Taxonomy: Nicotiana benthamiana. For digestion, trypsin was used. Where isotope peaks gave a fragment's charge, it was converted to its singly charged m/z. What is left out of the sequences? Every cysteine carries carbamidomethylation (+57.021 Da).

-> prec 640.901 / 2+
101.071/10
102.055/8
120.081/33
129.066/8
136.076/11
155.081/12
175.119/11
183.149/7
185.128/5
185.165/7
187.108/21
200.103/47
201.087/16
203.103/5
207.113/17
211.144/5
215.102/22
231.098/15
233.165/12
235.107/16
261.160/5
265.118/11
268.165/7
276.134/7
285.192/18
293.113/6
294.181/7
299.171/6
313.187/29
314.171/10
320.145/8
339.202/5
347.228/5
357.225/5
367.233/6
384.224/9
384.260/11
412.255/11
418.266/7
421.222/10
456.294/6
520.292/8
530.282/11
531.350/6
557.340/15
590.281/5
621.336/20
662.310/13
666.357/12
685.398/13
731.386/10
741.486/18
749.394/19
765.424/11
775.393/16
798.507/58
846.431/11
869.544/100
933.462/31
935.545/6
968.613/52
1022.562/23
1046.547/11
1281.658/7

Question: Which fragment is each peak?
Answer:
ion	m/z
y3	347.228
y4	418.266
y5	531.350
y7	741.486
y8	798.507
y9	869.544
y10	968.613
b2	129.066
b3	200.103
b4	313.187
b5	412.255
a2	101.071
a4	285.192
a5	384.260
internal GPI	268.165
internal AGPI	339.202

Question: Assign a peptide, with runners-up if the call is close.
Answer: GAALVAGPILASLK - firm, 99%

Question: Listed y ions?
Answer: y3, y4, y5, y7, y8, y9 and y10.

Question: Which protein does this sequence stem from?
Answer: Ran GTPase activating protein (ranGAP2, A7M8K5), residues 76 to 89.

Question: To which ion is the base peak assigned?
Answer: The ion at m/z 869.544 is y9, corresponding to the last 9 residues (AGPILASLK), charge 1+.

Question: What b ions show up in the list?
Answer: b2, b3, b4 and b5.